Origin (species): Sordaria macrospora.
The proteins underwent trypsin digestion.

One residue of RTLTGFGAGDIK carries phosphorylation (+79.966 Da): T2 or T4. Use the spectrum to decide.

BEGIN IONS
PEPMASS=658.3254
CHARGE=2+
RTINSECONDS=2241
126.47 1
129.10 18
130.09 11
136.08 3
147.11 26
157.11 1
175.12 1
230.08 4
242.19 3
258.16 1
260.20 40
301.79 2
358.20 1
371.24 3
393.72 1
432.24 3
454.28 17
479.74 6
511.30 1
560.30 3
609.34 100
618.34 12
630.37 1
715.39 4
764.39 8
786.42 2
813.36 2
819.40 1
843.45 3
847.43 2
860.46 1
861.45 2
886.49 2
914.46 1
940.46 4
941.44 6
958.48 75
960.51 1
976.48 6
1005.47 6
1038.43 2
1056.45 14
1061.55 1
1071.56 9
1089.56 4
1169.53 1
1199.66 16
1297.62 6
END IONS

Site: T4. Peptide: RTLT[+79.9663]GFGAGDIK. Fits T4, not T2: b2 at 258.16 and b3 at 371.24.

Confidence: 99%
Annotated peaks:
y1-18: 129.10
y1-17: 130.09
y1: 147.11
y2-18: 242.19
b2: 258.16
y2: 260.20
y3-17: 358.20
b3: 371.24
b8-98(2+): 393.72
y4: 432.24
b4-98: 454.28
b10-98(2+): 479.74
b5-98: 511.30
y6: 560.30
precursor-98(2+): 609.34
b7-98: 715.39
y8: 764.39
b8-98: 786.42
b7: 813.36
b9-98: 843.45
y9-98: 847.43
b9: 941.44
b10-98: 958.48
y10-98: 960.51
b10-18: 1038.43
b10: 1056.45
y11-98: 1061.55
b11-98: 1071.56
b11: 1169.53